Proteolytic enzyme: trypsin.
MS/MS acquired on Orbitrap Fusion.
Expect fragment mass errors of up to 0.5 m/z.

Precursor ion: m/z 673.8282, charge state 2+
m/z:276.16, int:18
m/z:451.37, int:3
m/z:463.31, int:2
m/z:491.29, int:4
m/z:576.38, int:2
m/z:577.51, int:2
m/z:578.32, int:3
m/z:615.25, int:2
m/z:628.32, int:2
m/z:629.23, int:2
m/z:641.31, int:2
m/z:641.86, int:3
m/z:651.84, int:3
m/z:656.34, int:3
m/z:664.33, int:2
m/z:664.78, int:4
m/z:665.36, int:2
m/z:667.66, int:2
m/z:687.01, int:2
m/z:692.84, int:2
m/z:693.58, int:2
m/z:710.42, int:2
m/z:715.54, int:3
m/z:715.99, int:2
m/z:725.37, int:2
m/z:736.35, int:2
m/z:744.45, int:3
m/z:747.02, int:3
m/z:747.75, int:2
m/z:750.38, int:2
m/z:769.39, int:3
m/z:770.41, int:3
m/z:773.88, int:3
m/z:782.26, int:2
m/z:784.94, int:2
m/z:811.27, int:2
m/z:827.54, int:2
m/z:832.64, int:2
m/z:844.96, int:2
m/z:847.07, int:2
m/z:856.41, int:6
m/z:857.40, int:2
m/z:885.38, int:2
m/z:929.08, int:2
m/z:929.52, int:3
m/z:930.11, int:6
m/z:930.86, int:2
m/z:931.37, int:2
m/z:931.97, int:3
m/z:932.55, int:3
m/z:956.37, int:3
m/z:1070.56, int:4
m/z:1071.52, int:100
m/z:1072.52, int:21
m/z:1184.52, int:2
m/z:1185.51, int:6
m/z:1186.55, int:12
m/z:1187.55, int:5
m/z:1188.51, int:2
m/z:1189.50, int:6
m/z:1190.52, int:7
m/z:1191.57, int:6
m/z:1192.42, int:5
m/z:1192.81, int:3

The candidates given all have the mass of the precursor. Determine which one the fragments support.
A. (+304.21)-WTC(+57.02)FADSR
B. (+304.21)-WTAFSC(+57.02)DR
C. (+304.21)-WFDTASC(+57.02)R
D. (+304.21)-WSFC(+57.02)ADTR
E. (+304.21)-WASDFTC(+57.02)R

Candidate D.

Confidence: firm, 99%
Ions assigned:
mz,ion
276.16,y2
769.39,y6
856.41,y7
491.29,b1
578.32,b2
725.37,b3
885.38,b4
1071.52,b6
463.31,a1
857.40,y7 13C
1072.52,b6 13C